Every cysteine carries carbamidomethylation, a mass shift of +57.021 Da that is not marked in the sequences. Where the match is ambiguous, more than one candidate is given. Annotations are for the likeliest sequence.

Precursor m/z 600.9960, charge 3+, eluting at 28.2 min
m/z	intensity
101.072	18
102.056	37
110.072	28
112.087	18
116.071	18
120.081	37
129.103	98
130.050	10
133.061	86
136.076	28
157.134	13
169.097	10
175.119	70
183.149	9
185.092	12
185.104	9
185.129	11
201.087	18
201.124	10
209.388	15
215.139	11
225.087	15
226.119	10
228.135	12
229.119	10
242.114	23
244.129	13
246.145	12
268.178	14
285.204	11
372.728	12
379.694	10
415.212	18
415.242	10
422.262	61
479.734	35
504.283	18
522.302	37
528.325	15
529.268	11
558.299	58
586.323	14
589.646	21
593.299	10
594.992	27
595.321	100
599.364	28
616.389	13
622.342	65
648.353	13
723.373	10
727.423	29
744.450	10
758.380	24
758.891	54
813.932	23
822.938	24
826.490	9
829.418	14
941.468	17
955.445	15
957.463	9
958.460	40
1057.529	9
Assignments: 595.321 precursor-NH3+++ | 175.119 y1+ | 622.342 y11++ | 422.262 y7++ | 558.299 b5+ | 758.891 y14++ | 958.460 b9+ | 522.302 y9++ | 102.056 imm E | 479.734 b9++ | 727.423 y6-NH3+ | 599.364 y5-NH3+ | 594.992 precursor-H2O+++ | 758.380 b7+ | 813.932 b15++ | 112.087 imm R-NH3 | 415.212 b8++ | 101.072 imm Q | 201.087 internal-AE | 528.325 y4-NH3+ | 268.178 b2-NH3+ | 829.418 b8+ | 616.389 y5+ | 157.134 internal-AL-CO | 372.728 y6++ | 228.135 internal-VQ | 529.268 b10++ | 185.129 internal-AL | 285.204 b2+ | 215.139 internal-LT | 593.299 b11++ | 201.124 internal-EV-CO | 415.242 y3-NH3+ | 744.450 y6+ | 229.119 internal-EV | 379.694 b7++ | 723.373 y13++ | 826.490 y7-NH3+ | 1057.529 b10+
ID: KRASDAEAEVQALTRR
Confidence: 0.99
Calculated mass: 1799.9602 Da
Precursor error: +3.3 ppm
Explained intensity: 64%
Cleavages seen: 9 of 15
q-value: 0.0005
Precursor neutral mass: 1799.966 Da
Cleavage: one end was not made by the enzyme

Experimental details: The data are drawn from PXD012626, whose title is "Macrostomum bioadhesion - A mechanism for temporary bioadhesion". The biological material was derived from Macrostomum lignano. Protein digestion was performed with Lys-N. MS2 spectra: HCD, acquired on Q Exactive.